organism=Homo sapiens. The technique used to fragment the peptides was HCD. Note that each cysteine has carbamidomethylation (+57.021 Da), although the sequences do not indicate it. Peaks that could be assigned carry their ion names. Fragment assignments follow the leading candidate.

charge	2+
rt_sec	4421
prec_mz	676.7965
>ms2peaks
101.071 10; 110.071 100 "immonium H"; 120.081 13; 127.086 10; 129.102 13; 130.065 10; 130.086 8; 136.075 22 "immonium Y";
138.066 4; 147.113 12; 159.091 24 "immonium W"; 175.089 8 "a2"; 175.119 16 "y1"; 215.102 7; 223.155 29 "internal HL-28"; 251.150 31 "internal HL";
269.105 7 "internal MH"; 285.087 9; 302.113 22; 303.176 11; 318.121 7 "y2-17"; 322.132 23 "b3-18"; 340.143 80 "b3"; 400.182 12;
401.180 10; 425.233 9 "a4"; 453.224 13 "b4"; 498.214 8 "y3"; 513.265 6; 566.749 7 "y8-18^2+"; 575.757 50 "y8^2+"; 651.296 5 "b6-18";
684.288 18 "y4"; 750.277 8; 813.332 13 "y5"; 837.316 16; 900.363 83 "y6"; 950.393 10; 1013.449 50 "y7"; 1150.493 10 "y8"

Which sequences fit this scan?
AMHLSEWYCR
Assignment confidence: firm
Likely interfering peptide: WDVLSGDCDQR (2+, m/z 675.79): b2 302.113, y2 303.176, b3 401.180, y6 750.277, y7 837.316, y8 950.393